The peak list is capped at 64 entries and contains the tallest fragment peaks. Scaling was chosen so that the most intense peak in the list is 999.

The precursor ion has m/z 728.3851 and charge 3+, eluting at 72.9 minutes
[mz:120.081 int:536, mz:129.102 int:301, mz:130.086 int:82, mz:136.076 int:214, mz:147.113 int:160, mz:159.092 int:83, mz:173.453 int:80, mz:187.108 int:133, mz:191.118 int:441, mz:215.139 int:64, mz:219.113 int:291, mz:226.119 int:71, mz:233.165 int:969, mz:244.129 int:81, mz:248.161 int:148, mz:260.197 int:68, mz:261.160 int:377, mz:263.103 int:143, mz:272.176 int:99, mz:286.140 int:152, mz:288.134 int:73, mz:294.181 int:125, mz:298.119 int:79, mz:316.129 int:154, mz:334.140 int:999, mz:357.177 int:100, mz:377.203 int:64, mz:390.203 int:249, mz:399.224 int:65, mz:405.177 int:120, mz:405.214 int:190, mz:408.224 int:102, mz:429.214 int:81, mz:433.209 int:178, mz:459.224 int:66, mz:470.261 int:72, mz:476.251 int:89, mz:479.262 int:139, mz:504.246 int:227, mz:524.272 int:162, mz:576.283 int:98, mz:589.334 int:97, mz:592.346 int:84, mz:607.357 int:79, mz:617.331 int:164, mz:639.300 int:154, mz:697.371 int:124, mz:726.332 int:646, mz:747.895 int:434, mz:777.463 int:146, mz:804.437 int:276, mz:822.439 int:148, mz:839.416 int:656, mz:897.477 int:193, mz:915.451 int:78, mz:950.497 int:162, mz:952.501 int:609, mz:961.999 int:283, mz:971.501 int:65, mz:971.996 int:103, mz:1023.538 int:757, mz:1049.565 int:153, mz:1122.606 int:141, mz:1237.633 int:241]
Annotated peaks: 147.113 (y1 +K) | 294.181 (y2 +F) | 408.224 (y3 +N) | 479.262 (y4 +A) | 592.346 (y5 +I) | 822.439 (y7 +TE) | 950.497 (y8 +Q) | 1049.565 (y9 +V) | 589.334 (y10++ +K) | 697.371 (y12++ +TD) | 747.895 (y13++ +T) | 804.437 (y14++ +I) | 897.477 (y15++ +W) | 961.999 (y16++ +E) | 261.160 (b2 +FI) | 390.203 (b3 +E) | 576.283 (b4 +W) | 617.331 (b10++) | 129.102 (y1-H2O) | 130.086 (y1-NH3) | 233.165 (a2) | 429.214 (internal IEW) | 120.081 (imm. F) | 159.092 (imm. W)
Leading candidate: FIEWITTDKVQTEIANFK (prob. 0.99)
PTMs: none
Intensity explained: 40%
Cleavages seen: 14 of 17
Protein's organism: Sulfurospirillum multivorans
Neutral mass: 2182.133 Da
Likely interfering peptide: AFDVALISDFETK (2+), giving 219.113 (b2) | 248.161 (y2) | 334.140 (b3) | 377.203 (y3) | 433.209 (b4) | 504.246 (b5) | 524.272 (y4) | 639.300 (y5) | 726.332 (y6) | 839.416 (y7) | 952.501 (y8) | 1023.538 (y9) | 1122.606 (y10) | 1237.633 (y11)

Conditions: Species listed for the study: Sulfurospirillum multivorans and Sulfurospirillum cavolei NBRC 109482. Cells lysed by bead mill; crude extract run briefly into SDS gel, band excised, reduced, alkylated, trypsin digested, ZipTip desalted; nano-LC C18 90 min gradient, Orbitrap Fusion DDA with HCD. Conditions of this sample: material: cells; extract: crude extract, short SDS gel cleanup. Proteins were proteolysed with trypsin. The instrument in this experiment was Orbitrap Fusion; ions were fragmented by HCD.